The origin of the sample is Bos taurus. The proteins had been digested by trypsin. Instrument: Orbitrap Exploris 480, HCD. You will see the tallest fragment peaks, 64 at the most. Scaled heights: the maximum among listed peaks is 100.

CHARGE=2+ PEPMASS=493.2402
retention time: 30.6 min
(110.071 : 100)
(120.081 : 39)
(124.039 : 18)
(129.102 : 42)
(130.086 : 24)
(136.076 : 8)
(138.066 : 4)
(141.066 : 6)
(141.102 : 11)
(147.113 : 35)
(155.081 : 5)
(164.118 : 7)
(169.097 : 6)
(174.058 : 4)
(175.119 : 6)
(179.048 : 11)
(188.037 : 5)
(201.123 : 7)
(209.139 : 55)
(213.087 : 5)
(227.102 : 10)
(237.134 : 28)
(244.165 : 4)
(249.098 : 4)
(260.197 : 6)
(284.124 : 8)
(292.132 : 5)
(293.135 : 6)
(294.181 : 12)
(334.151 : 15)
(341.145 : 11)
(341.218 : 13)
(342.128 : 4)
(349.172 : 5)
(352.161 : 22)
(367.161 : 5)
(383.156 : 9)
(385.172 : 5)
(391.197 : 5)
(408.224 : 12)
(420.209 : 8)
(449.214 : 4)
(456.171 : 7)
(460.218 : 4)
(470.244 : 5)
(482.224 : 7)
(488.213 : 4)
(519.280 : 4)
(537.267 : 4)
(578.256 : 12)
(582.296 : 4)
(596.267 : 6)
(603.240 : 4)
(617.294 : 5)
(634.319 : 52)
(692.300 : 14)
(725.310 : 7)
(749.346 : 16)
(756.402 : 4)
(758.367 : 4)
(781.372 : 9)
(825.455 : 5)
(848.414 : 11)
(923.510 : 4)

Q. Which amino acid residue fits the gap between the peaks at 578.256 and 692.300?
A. The gap comes to 114.044. The residue that fits is asparagine (N), residue mass 114.043.

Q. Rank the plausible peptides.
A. HVDPENFK
Reliability: high
Not ruled out: nothing close

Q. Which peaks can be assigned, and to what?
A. 110.071 [immonium H] | 120.081 [immonium F] | 129.102 [y1-H2O] | 130.086 [y1-NH3] | 147.113 [y1] | 209.139 [a2] | 213.087 [internal DP] | 227.102 [internal PE] | 237.134 [b2] | 294.181 [y2] | 334.151 [b3-H2O] | 341.145 [internal PEN] | 342.128 [internal DPE] | 352.161 [b3] | 391.197 [y3-NH3] | 408.224 [y3] | 449.214 [b4] | 456.171 [internal DPEN] | 488.213 [internal PENF] | 537.267 [y4] | 578.256 [b5] | 617.294 [y5-NH3] | 634.319 [y5] | 692.300 [b6] | 749.346 [y6] | 848.414 [y7]

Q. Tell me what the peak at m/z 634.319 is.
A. Peak at m/z 634.319, assigned y5: the last 5 residues (PENFK), charge 1+.

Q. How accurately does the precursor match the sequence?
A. Taking 493.2405 as the calculated m/z, the error equals -0.7 ppm.

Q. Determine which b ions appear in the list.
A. b2, b3, b4, b5 and b6.